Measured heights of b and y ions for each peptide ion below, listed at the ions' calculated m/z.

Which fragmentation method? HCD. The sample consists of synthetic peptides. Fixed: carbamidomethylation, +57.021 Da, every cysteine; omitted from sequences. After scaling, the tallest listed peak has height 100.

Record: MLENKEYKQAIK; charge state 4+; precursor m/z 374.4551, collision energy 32
147.113 | 100 <y1>
230.150 | 4 <y4^2>
245.132 | 8 <b2>
260.197 | 22 <y2>
331.234 | 26 <y3>
459.293 | 22 <y4>
504.298 | 6 <y8^2>
587.388 | 13 <y5>
625.841 | 9 <y10^2>
750.451 | 14 <y6>
879.493 | 18 <y7>

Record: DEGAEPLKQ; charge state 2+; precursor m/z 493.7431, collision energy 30
147.076 | 79 <y1>
245.077 | 73 <b2>
275.171 | 53 <y2>
302.098 | 58 <b3>
373.135 | 20 <b4>
388.255 | 7 <y3>
436.230 | 2 <y8^2>
485.308 | 100 <y4>
502.178 | 7 <b5>
614.351 | 20 <y5>
685.388 | 10 <y6>
712.315 | 4 <b7>
742.409 | 90 <y7>

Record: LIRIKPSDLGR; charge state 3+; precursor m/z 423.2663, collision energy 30
175.119 | 36 <y1>
227.175 | 6 <b2>
232.140 | 14 <y2>
312.731 | 6 <b5^2>
322.672 | 81 <y6^2>
345.224 | 64 <y3>
361.258 | 22 <b6^2>
383.277 | 36 <b3>
386.719 | 3 <y7^2>
404.774 | 8 <b7^2>
460.251 | 44 <y4>
462.287 | 8 <b8^2>
496.361 | 11 <b4>
521.312 | 17 <y9^2>
547.283 | 100 <y5>
577.854 | 33 <y10^2>
624.456 | 92 <b5>
644.336 | 86 <y6>

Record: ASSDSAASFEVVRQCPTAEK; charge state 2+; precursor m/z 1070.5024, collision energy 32
147.113 | 27 <y1>
276.155 | 45 <y2>
347.193 | 36 <y3>
361.135 | 27 <b4>
519.205 | 27 <b6>
545.293 | 100 <y5>
590.242 | 36 <b7>
705.324 | 27 <y6>
775.885 | 18 <y13^2>
811.404 | 27 <y14^2>
833.382 | 9 <y7>
846.922 | 9 <y15^2>
890.438 | 82 <y16^2>
953.385 | 9 <b10>
989.483 | 64 <y8>
991.468 | 27 <y18^2>
1052.453 | 9 <b11>
1088.552 | 45 <y9>
1187.620 | 27 <y10>
1307.623 | 9 <b13>
1316.663 | 36 <y11>
1463.731 | 36 <y12>
1550.763 | 36 <y13>

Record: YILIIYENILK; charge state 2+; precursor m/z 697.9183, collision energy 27
147.113 | 4 <y1>
260.197 | 3 <y2>
277.155 | 81 <b2>
373.281 | 1 <y3>
390.239 | 62 <b3>
446.761 | 3 <y7^2>
487.324 | 6 <y4>
503.323 | 21 <b4>
559.845 | 3 <y9^2>
616.366 | 10 <y5>
779.430 | 51 <y6>
892.514 | 100 <y7>
1005.598 | 60 <y8>
1118.682 | 93 <y9>
1135.640 | 2 <b9>
1231.766 | 3 <y10>

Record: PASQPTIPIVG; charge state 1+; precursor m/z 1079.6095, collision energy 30
169.097 | 11 <b2>
175.108 | 3 <y2>
256.129 | 12 <b3>
384.188 | 100 <b4>
385.245 | 37 <y4>
481.241 | 7 <b5>
498.329 | 4 <y5>
582.288 | 33 <b6>
695.372 | 51 <b7>
696.429 | 16 <y7>
792.425 | 6 <b8>
905.509 | 7 <b9>
1004.578 | 4 <b10>

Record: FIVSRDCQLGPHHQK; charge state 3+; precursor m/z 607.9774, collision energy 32
147.113 | 4 <y1>
261.160 | 15 <b2>
275.171 | 3 <y2>
323.675 | 4 <y5^2>
352.185 | 3 <y6^2>
412.230 | 9 <y3>
549.289 | 3 <y4>
646.342 | 13 <y5>
688.336 | 2 <y11^2>
703.363 | 16 <y6>
705.851 | 5 <b12^2>
731.852 | 12 <y12^2>
774.380 | 4 <b13^2>
781.386 | 100 <y13^2>
816.448 | 6 <y7>
837.928 | 15 <y14^2>
838.410 | 16 <b14^2>
1006.477 | 8 <b8>
1119.562 | 1 <b9>
1176.583 | 1 <b10>

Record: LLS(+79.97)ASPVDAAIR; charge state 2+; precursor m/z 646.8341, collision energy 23
175.119 | 6 <y1>
227.175 | 24 <b2>
288.203 | 3 <y2>
359.240 | 5 <y3>
371.216 | 1 <y7^2>
394.174 | 11 <b3>
430.277 | 8 <y4>
465.211 | 3 <b4>
545.304 | 6 <y5>
552.243 | 23 <b5>
590.292 | 12 <y11^2>
644.373 | 2 <y6>
741.425 | 100 <y7>
748.364 | 3 <b7>
828.457 | 40 <y8>
863.391 | 3 <b8>
899.495 | 12 <y9>
1066.493 | 39 <y10>
1118.549 | 2 <b11>